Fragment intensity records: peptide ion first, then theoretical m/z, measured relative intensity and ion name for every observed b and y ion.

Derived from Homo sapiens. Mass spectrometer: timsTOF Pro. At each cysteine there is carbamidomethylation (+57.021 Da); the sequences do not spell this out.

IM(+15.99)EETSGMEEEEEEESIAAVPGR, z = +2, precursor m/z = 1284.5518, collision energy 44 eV
329.19	1.00 = y3
428.26	0.49 = y4
499.30	0.15 = y5
570.34	0.85 = y6
683.42	0.34 = y7
899.49	0.50 = y9

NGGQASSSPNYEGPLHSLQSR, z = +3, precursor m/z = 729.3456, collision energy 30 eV
357.15	0.65 = b4
364.20	1.00 = y6++
390.21	0.42 = y3
428.19	0.31 = b5
469.26	0.50 = y8++
497.78	0.68 = y9++
503.29	0.60 = y4
515.22	0.70 = b6
590.33	0.51 = y5
602.25	0.26 = b7
689.28	0.32 = b8
727.38	0.34 = y6
749.38	0.72 = y13++
786.34	0.48 = b9
792.89	0.38 = y14++
836.41	0.81 = y15++
840.47	0.46 = y7
879.92	0.71 = y16++
915.44	0.80 = y17++
994.54	0.45 = y9
1036.49	0.44 = y20++

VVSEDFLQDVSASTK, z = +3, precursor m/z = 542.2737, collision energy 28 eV
199.14	0.31 = b2
247.13	0.37 = y5++
248.16	0.34 = y2
335.19	0.31 = y3
406.23	0.16 = y4
493.26	1.00 = y5
530.25	0.51 = b5
548.29	0.61 = y10++
592.33	0.42 = y6
677.31	0.89 = b6
707.36	0.55 = y7
835.42	0.53 = y8
948.50	0.33 = y9
1033.48	0.33 = b9
1095.57	0.41 = y10